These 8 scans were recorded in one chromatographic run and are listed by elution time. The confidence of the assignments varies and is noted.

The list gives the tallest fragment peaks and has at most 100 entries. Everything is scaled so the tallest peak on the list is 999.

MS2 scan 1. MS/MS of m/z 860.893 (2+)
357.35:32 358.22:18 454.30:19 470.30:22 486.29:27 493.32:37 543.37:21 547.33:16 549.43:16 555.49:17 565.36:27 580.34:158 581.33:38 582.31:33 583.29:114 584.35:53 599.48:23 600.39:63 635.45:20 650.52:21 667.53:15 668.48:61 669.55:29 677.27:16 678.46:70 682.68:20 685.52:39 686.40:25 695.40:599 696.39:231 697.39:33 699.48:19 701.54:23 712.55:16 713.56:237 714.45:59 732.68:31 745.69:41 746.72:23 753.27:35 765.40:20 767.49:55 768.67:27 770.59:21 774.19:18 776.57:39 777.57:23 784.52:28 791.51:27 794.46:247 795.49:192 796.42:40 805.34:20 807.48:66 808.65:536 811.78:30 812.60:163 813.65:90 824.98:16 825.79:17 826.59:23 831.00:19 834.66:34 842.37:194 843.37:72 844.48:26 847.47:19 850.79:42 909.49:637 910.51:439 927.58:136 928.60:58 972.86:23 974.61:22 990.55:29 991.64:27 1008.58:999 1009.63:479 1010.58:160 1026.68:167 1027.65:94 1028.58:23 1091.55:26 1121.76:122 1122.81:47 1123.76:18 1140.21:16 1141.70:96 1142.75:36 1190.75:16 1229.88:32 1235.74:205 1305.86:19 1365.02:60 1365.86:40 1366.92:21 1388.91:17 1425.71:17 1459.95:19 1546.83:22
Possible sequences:
#1 LGGEENIVDVDSC[Carbamidomethyl]ASR [high, 99%]
Cleavages seen: 10 of 15
Fragment matches:
493.32 → y4+
580.34 → y5+
695.40 → y6+
794.46 → y7+
909.49 → y8+
1008.58 → y9+
1121.76 → y10+
1235.74 → y11+
357.35 → b4+
486.29 → b5+
600.39 → b6+
713.56 → b7+
812.60 → b8+
927.58 → b9+
1026.68 → b10+
1141.70 → b11+
1546.83 → b15+
678.46 → y6-NH3+
990.55 → y9-H2O+
583.29 → b6-NH3+
685.52 → a7+
784.52 → a8+
581.33 → y5+ isotope
584.35 → b6-NH3+ isotope
714.45 → b7+ isotope
813.65 → b8+ isotope
910.51 → y8+ isotope
928.60 → b9+ isotope
1009.63 → y9+ isotope
1027.65 → b10+ isotope
1122.81 → y10+ isotope
1142.75 → b11+ isotope

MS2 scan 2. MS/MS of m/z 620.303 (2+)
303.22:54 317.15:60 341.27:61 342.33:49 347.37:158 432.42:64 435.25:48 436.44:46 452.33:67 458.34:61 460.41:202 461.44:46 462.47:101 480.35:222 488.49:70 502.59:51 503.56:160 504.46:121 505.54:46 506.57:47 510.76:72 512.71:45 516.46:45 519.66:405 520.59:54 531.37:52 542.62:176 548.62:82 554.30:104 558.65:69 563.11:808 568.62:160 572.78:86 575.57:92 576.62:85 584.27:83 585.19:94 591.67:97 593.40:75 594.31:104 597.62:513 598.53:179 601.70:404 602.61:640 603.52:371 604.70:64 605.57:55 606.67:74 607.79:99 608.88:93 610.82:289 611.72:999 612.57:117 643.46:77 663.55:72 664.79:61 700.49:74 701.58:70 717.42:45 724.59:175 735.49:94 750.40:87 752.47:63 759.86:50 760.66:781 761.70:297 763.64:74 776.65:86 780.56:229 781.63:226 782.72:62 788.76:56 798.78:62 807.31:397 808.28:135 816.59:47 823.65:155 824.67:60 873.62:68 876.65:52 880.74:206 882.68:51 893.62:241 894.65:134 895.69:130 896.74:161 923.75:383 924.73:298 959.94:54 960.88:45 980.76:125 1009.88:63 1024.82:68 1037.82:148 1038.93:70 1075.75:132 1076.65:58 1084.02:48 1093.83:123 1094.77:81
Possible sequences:
#1 DSNYYHLSLK [high, 99%]
Cleavages seen: 9 of 9
Fragment matches:
347.37 → y3+
460.41 → y4+
597.62 → y5+
760.66 → y6+
923.75 → y7+
1037.82 → y8+
519.66 → y8++
563.11 → y9++
480.35 → b4+
643.46 → b5+
780.56 → b6+
893.62 → b7+
980.76 → b8+
1093.83 → b9+
876.65 → b7-NH3+
1075.75 → b9-H2O+
452.33 → a4+
752.47 → a6+
462.47 → y7++ or b4-H2O+
611.72 → parent-H2O++
461.44 → y4+ isotope
598.53 → y5+ isotope
761.70 → y6+ isotope
894.65 → b7+ isotope
1038.93 → y8+ isotope
1094.77 → b9+ isotope

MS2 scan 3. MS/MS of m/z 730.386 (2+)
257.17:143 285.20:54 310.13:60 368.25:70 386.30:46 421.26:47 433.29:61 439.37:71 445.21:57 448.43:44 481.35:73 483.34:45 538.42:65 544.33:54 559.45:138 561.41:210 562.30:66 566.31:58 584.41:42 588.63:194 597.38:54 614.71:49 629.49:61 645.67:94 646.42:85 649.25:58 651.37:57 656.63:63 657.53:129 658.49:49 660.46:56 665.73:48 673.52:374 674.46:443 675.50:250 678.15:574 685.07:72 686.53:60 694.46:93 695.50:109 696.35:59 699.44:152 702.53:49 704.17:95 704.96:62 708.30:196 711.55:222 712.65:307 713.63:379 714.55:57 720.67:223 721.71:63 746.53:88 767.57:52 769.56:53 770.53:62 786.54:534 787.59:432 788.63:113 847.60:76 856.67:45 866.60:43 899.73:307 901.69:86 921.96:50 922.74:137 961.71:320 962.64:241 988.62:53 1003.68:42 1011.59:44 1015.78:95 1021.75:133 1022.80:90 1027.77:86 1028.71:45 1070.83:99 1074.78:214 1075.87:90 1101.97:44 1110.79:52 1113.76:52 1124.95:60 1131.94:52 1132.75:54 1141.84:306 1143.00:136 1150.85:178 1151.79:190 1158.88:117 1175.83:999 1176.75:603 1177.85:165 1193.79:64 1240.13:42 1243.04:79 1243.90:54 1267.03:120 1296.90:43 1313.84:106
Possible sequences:
#1 [Carbamidomethyl]-FNNQIINNNLAK [medium, 70%]
#2 other [very low, 30%]
Fragment matches:
559.45 → y5+
673.52 → y6+
786.54 → y7+
899.73 → y8+
1027.77 → y9+
1141.84 → y10+
433.29 → b3+
561.41 → b4+
674.46 → b5+
901.69 → b7+
1015.78 → b8+
1313.84 → b11+
544.33 → b4-NH3+
657.53 → b5-NH3+
770.53 → b6-NH3+
562.30 → b4+ isotope
658.49 → b5-NH3+ isotope
675.50 → b5+ isotope
1028.71 → y9+ isotope
1143.00 → y10+ isotope

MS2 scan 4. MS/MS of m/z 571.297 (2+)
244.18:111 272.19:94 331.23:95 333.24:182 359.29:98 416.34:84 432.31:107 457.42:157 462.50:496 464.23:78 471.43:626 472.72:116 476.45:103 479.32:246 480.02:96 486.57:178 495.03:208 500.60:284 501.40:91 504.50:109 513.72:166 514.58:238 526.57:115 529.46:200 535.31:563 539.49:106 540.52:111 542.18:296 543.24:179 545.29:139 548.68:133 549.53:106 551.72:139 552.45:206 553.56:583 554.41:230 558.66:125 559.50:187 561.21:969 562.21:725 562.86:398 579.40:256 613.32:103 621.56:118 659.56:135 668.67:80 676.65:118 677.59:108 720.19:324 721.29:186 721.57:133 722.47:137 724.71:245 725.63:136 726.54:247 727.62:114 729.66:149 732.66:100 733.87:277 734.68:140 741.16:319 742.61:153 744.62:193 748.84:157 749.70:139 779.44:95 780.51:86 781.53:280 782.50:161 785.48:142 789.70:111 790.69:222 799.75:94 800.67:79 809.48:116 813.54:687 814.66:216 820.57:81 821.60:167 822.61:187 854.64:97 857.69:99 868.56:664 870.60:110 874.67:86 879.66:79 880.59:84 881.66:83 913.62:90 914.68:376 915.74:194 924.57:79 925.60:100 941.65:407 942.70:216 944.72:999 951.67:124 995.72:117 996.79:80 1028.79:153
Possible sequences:
#1 LSQSFFVGEK [high, 99%]
Cleavages seen: 8 of 9
Fragment matches:
333.24 → y3+
432.31 → y4+
579.40 → y5+
726.54 → y6+
813.54 → y7+
941.65 → y8+
471.43 → y8++
1028.79 → y9+
416.34 → b4+
809.48 → b7+
995.72 → b9+
924.57 → y8-NH3+
545.29 → b5-H2O+
727.62 → y6+ isotope
814.66 → y7+ isotope
942.70 → y8+ isotope
996.79 → b9+ isotope

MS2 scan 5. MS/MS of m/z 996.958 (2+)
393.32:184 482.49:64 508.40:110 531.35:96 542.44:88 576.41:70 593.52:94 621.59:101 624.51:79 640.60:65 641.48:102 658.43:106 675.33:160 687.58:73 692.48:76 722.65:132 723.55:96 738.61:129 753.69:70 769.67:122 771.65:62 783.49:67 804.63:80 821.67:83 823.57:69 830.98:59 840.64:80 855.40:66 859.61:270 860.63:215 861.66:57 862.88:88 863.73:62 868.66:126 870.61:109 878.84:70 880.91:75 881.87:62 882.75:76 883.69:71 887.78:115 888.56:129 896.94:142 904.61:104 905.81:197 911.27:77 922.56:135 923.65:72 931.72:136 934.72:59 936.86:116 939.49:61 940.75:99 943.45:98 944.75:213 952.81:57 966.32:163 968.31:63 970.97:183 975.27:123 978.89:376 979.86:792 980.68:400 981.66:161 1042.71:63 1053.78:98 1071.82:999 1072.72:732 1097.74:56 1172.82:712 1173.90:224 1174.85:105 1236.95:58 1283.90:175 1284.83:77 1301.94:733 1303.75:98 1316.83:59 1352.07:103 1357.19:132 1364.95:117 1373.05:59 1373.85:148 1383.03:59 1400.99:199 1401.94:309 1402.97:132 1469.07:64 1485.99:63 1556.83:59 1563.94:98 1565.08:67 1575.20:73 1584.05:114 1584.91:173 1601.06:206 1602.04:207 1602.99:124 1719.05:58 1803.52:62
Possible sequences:
#1 NSNNYVETPDHTIDAFR [high, 99%]
Cleavages seen: 10 of 16
Fragment matches:
393.32 → y3+
508.40 → y4+
621.59 → y5+
722.65 → y6+
859.61 → y7+
1071.82 → y9+
1172.82 → y10+
1301.94 → y11+
1400.99 → y12+
1563.94 → y13+
593.52 → b5+
692.48 → b6+
821.67 → b7+
922.56 → b8+
1373.05 → b12+
1485.99 → b13+
1601.06 → b14+
1053.78 → y9-H2O+
1283.90 → y11-H2O+
1383.03 → y12-H2O+
576.41 → b5-NH3+
804.63 → b7-NH3+
904.61 → b8-H2O+
1469.07 → b13-NH3+
1584.05 → b14-NH3+
923.65 → b8+ isotope
1072.72 → y9+ isotope
1173.90 → y10+ isotope
1565.08 → y13+ isotope
1602.04 → b14+ isotope

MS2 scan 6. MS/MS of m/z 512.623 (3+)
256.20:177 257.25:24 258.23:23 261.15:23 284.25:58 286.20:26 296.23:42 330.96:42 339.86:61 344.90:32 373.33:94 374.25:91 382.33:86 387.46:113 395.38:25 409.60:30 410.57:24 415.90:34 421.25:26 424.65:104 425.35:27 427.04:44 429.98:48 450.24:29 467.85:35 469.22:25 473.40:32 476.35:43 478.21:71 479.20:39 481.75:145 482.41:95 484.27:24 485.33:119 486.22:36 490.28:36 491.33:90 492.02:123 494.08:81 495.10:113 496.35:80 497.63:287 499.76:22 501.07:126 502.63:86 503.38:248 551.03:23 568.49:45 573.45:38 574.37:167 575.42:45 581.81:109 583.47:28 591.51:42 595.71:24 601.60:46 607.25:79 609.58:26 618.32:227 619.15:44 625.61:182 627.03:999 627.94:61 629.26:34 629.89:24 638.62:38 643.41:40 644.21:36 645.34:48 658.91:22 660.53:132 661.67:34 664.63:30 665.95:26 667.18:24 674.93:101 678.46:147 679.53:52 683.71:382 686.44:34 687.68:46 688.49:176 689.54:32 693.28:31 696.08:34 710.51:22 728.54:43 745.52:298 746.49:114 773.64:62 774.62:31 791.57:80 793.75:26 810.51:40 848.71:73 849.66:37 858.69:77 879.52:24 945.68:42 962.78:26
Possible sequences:
#1 [Carbamidomethyl]-LLGHISIGNAEINK [medium, 80%]
#2 other [very low, 20%]
Fragment matches:
261.15 → y2+
503.38 → y4+
574.37 → y5+
688.49 → y6+
745.52 → y7+
373.33 → y7++
627.03 → y12++
683.71 → y13++
284.25 → b2+
591.51 → b5+
678.46 → b6+
791.57 → b7+
481.75 → b9++
581.81 → b11++
485.33 → y4-H2O+
660.53 → b6-H2O+
387.46 → b7-H2O++
256.20 → a2+
486.22 → y4-H2O+ isotope
575.42 → y5+ isotope
661.67 → b6-H2O+ isotope
679.53 → b6+ isotope
689.54 → y6+ isotope
746.49 → y7+ isotope

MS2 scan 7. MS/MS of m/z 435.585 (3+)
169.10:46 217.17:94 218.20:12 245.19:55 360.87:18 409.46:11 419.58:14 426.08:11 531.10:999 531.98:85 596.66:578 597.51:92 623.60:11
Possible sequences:
#1 IMGRPILDYVK [medium, 75%]
#2 other [very low, 25%]
Fragment matches:
531.10 → y9++
596.66 → y10++
245.19 → b2+
217.17 → a2+

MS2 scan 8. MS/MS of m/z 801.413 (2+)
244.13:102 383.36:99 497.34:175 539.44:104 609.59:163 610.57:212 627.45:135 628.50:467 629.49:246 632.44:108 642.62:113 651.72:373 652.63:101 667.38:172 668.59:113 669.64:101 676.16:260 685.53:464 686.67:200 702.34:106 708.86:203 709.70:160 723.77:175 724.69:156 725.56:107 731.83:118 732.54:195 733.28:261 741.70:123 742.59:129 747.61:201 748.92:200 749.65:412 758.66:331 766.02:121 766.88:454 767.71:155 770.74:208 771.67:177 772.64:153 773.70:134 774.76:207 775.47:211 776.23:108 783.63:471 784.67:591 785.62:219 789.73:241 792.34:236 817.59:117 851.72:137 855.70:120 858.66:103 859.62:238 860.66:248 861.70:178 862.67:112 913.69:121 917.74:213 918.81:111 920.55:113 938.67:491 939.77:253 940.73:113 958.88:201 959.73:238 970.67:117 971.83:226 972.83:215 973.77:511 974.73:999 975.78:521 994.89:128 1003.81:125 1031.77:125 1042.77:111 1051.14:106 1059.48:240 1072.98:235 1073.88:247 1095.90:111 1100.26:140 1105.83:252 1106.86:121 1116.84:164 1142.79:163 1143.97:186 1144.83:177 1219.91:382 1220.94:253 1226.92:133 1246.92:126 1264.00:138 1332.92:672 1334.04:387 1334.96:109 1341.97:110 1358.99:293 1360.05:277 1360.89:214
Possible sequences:
#1 [Carbamidomethyl]-IVINMGIGDATTDPK [low, 60%]
#2 other [low, 40%]
Fragment matches:
632.44 → y6+
747.61 → y7+
917.74 → y9+
974.73 → y10+
1105.83 → y11+
1219.91 → y12+
1332.92 → y13+
383.36 → b3+
628.50 → b5+
685.53 → b6+
855.70 → b8+
970.67 → b9+
1142.79 → b11+
1358.99 → b13+
1226.92 → b12-NH3+
1341.97 → b13-NH3+
610.57 → b5-H2O+ or y12++
629.49 → b5+ isotope
686.67 → b6+ isotope
918.81 → y9+ isotope
975.78 → y10+ isotope
1106.86 → y11+ isotope
1220.94 → y12+ isotope
1334.04 → y13+ isotope
1360.05 → b13+ isotope

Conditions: Organisms in this study: Mycoplasmoides genitalium G37 and Mycoplasma mycoides subsp. capri str. GM12. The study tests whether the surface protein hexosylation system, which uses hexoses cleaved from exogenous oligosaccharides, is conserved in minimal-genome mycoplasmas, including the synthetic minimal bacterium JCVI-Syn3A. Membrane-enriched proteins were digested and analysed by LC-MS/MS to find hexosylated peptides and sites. Recorded for this sample: strain: JCVI-Syn3A; material: membrane-enriched cell fraction; genotype: synthetic minimal genome; medium: SP4 medium with 3 mg/mL maltose; time: stationary phase; extract: trypsin/Lys-C digest, C18 cleanup. For digestion, trypsin was used. Instrument for these spectra: LTQ Orbitrap Velos Pro. The fragment scans are low resolution (about ±0.5 m/z).